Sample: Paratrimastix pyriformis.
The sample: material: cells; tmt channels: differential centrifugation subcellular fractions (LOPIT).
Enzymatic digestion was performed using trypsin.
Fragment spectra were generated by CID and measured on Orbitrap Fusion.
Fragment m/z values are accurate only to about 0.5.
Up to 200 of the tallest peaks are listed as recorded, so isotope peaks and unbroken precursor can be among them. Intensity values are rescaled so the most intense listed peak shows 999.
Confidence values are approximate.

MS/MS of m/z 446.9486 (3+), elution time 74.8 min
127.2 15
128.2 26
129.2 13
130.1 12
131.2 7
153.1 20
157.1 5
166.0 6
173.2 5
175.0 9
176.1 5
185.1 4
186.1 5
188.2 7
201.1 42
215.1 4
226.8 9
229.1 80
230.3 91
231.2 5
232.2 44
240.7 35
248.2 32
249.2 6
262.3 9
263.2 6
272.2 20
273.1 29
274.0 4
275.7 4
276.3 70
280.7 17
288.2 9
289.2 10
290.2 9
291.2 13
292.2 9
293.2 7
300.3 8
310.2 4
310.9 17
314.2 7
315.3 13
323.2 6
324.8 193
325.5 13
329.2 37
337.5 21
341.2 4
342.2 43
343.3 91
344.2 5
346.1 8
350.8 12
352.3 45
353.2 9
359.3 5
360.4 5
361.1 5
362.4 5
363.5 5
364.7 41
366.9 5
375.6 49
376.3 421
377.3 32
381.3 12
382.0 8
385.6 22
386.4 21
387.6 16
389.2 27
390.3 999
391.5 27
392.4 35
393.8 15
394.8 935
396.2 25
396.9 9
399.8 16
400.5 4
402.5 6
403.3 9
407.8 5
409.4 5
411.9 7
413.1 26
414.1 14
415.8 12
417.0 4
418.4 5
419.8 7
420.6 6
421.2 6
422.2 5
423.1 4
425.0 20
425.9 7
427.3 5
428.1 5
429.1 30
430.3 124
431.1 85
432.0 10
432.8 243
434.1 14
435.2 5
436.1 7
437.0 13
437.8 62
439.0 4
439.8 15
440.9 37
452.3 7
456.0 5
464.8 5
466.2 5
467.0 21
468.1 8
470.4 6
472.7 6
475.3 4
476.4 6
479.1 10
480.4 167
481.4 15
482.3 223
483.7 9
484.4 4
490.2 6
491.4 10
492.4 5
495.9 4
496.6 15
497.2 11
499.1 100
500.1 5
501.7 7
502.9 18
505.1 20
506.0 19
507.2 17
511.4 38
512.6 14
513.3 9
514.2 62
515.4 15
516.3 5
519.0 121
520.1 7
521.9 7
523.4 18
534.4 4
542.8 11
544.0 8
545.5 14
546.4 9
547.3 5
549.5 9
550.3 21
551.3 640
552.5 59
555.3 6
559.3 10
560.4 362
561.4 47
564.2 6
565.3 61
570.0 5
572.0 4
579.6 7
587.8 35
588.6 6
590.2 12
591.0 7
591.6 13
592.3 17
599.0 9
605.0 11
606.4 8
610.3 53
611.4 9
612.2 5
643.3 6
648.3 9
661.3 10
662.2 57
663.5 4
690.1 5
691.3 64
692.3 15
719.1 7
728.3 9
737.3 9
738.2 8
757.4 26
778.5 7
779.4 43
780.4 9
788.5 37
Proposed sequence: [TMT6plex]-LHAPMLAK[TMT6plex] [99%]
Matched intensity: 59%
Backbone bonds with an ion: 6 of 7
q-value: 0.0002
Protein: Aminopeptidase M1-D (PAPYR_6207, A0ABQ8UFP6)
Residues: 599-606
Protein's organism: Paratrimastix pyriformis
Residues whose order the peaks leave open: L6-A7
Peak identities: 324.8 (b_4++), 343.3 (b_1), 376.3 (y_1), 377.3 (y_1 iso1), 390.3 (b_5++), 394.8 (y_5++), 430.3 (y_6++ or y_2-NH3), 480.4 (b_2), 481.4 (b_2 iso1), 482.3 (b_7++), 499.1 (y_7++), 551.3 (b_3), 552.5 (b_3 iso1), 560.4 (y_3), 561.4 (y_3 iso1), 779.4 (b_5), 780.4 (b_5 iso1), 788.5 (y_5)